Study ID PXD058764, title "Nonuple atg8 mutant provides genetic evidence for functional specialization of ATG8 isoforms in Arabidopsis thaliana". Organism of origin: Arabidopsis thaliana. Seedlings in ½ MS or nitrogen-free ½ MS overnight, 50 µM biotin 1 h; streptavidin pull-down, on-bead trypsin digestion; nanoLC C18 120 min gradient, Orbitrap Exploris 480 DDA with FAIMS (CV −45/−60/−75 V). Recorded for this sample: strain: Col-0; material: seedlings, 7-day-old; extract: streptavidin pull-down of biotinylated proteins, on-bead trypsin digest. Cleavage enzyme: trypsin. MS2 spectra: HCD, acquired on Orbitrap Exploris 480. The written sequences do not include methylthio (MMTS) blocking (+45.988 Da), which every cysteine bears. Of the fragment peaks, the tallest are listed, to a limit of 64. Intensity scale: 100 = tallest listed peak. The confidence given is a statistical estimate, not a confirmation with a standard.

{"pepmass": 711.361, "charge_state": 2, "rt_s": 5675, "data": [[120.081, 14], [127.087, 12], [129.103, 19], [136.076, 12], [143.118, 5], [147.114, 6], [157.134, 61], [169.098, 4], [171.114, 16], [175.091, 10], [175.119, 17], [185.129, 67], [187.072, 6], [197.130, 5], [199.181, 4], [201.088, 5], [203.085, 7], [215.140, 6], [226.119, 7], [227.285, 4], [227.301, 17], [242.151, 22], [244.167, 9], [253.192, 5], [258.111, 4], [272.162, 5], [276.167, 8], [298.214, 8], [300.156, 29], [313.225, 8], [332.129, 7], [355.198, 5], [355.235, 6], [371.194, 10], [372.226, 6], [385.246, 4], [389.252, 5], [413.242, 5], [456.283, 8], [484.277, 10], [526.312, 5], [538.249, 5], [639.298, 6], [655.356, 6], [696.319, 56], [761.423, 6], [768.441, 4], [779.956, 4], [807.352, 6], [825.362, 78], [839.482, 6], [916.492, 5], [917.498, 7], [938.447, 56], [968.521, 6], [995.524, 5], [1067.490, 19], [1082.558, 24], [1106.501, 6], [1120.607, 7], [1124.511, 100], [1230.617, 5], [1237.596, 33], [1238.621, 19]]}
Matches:
  ALLGEIEGTCITR, 0.99
Molecular formula: C59H104N16O20S2; Calculated mass: 1420.7054 Da; Matched intensity: 67%; Cleavages seen: 11 of 12; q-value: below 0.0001; Measured neutral mass: 1420.707 Da; Order not shown by the fragments: A1-L2
Labelled peaks:
1124.51: y(10)
825.36: y(7)
185.13: b(2)
157.13: a(2)
696.32: y(6)
938.45: y(8)
1237.60: y(11)
300.16: int. LGE
1067.49: y(9)
175.12: y(1)
171.11: int. LG
484.28: b(5)
276.17: y(2)
298.21: b(3)
456.28: a(5)
187.07: int. GE
355.24: b(4)
639.30: y(5)
807.35: y(7)-H2O
372.23: y(3)-NH3
215.14: int. IT
1106.50: y(10)-H2O
538.25: y(4)
143.12: int. LG-CO
197.13: int. IT-H2O
413.24: int. LLGE
389.25: y(3)